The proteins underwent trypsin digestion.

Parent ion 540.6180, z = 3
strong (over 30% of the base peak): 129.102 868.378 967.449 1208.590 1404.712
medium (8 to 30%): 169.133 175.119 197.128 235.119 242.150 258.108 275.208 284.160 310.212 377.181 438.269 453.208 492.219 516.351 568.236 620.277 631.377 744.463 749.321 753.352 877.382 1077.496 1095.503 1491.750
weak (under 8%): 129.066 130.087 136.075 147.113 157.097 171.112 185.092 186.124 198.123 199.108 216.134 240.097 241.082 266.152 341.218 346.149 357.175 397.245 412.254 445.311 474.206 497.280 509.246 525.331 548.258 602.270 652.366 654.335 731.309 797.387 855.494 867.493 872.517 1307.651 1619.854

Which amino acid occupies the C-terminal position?
Arginine, written R.

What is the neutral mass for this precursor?
Evaluating 3 × (m/z − 1.00728) gives 1618.832 Da.

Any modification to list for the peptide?
None to report.

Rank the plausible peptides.
KSPVLQVDGKDYDR, probability 99%

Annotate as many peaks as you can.
136.075 -> immonium Y, 157.097 -> b3++, 169.133 -> internal PV-CO, 175.119 -> y1, 185.092 -> internal SP, 186.124 -> internal GK, 197.128 -> internal PV, 198.123 -> b2-H2O, 199.108 -> b2-NH3, 216.134 -> b2, 242.150 -> internal LQ, 266.152 -> internal SPV-H2O, 284.160 -> internal SPV, 310.212 -> internal PVL, 341.218 -> internal VLQ, 377.181 -> y6++, 397.245 -> internal SPVL, 412.254 -> b4, 438.269 -> internal PVLQ, 453.208 -> y3, 548.258 -> y9++, 568.236 -> y4, 652.366 -> internal PVLQVD, 654.335 -> y11++, 753.352 -> y6, 867.493 -> b8, 868.378 -> y7, 967.449 -> y8, 1077.496 -> y9-H2O, 1095.503 -> y9, 1208.590 -> y10, 1307.651 -> y11, 1404.712 -> y12, 1491.750 -> y13

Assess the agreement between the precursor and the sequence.
Against the calculated m/z of 540.6178, the error is +0.4 ppm.